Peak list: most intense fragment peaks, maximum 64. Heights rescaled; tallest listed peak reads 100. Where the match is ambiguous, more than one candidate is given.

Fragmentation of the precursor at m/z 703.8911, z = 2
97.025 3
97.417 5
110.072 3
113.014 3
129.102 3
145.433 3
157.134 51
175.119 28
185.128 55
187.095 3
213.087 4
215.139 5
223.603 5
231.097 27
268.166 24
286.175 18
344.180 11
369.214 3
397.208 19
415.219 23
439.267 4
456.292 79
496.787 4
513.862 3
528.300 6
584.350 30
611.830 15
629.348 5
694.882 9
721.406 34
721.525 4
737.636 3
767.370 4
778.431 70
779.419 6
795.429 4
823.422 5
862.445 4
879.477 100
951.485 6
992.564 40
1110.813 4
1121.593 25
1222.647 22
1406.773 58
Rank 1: ALTELTGHQPAIR
Reliability: 99%
Lower-ranked matches: none close
Mods: none; Chemical formula: C61H103N19O19; Share of listed intensity explained: 94%; Source protein: Large ribosomal subunit protein uL5 (rpl5p, A0A060HM94); Residues: 32-44; Species: Nitrososphaera viennensis; Neutral mass: 1405.768 Da; Residues whose order the peaks leave open: A1-L2, P10-I12
Peak assignments: 175.119 is y1, 456.292 is y4, 584.350 is y5, 721.406 is y6, 778.431 is y7, 879.477 is y8, 992.564 is y9, 496.787 is y9 2+, 1121.593 is y10, 1222.647 is y11, 611.830 is y11 2+, 185.128 is b2, 286.175 is b3, 415.219 is b4, 528.300 is b5, 629.348 is b6, 823.422 is b8, 951.485 is b9, 439.267 is y4-NH3, 862.445 is y8-NH3, 268.166 is b3-H2O, 397.208 is b4-H2O, 157.134 is a2, 795.429 is a8, 694.882 is precursor-H2O 2+, 1406.773 is precursor, 213.087 is int. TE-H2O, 215.139 is int. LT, 231.097 is int. TE, 344.180 is int. LTE, 110.072 is immonium H

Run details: Biological source: Nitrososphaera viennensis EN76. Experimental condition: strain: EN76; material: cells; treatment: copper limitation (TETA chelator); time: 13 days; extract: TRIzol protein extract. Digestion of the proteins employed trypsin. These spectra were measured on Q Exactive Plus. The software merged each recognised isotope cluster into one peak at charge 1.